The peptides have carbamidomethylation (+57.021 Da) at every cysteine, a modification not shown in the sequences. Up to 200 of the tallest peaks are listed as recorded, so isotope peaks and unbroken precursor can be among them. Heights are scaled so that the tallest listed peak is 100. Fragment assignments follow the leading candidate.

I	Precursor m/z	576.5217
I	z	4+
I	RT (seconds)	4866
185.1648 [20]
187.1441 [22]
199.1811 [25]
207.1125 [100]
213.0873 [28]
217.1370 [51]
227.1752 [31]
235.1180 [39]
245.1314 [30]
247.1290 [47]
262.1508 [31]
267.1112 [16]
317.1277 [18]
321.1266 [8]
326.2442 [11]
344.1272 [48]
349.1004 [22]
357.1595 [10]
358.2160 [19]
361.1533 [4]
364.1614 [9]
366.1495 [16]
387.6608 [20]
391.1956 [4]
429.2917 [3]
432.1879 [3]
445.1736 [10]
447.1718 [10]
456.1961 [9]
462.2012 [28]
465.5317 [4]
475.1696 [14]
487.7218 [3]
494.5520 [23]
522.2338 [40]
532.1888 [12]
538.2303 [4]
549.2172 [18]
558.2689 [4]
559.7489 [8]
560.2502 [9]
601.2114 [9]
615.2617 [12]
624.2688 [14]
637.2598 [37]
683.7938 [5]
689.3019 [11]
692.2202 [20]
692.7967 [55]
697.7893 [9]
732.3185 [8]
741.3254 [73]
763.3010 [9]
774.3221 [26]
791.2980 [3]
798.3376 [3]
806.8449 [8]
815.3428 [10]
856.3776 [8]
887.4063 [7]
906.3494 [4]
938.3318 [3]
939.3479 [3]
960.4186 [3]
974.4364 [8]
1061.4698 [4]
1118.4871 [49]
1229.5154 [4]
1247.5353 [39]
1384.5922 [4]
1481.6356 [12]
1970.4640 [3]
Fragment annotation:
- y2 +SR, 262.1508
- y3 +E, 391.1956
- y4 +M, 522.2338
- y5 +D, 637.2598
- y6 +H, 774.3221
- y6(2+), 387.6608
- y7 +L, 887.4063
- y8 +S, 974.4364
- y8(2+), 487.7218
- y9 +S, 1061.4698
- y10 +G, 1118.4871
- y10(2+), 559.7489
- y11 +E, 1247.5353
- y11(2+), 624.2688
- y12 +H, 1384.5922
- y12(2+), 692.7967
- y12(3+), 462.2012
- y13 +P, 1481.6356
- y13(2+), 741.3254
- y13(3+), 494.5520
- y14(2+) +M, 806.8449
- y14(3+), 538.2303
- y15(2+) +V, 856.3776
- b3 +AYM, 366.1495
- y11-H2O, 1229.5154
- y11-H2O(2+), 615.2617
- y12-H2O(2+), 683.7938
- y13-H2O(2+), 732.3185
- y14-NH3(2+), 798.3376
- a2, 207.1125
- internal LL-CO, 199.1811
- internal ML-CO, 217.1370
- internal LL, 227.1752
- internal PH, 235.1180
- internal ML, 245.1314
- internal LLV, 326.2442
- internal MLL, 358.2160
- internal PHE, 364.1614
- y10(2+) M+1, 560.2502
Putative peptide: AYMLLVMPHEGSSLHDMESR
Assignment confidence: 0.99
Modified residues: none; Mass error: +1.4 ppm; Matched intensity: 68%; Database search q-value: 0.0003; From protein: Angiotensinogen (ANGT, B5X4A7); Protein's organism: Salmo salar; Residues whose order the peaks leave open: A1-M3, S19-R20

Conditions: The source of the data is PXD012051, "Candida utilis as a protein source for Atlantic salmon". Sampled organism(s): Salmo salar. Sample conditions: material: blood plasma. The peptides come from proteins digested with trypsin. The mass spectrometer used for acquisition was Q Exactive.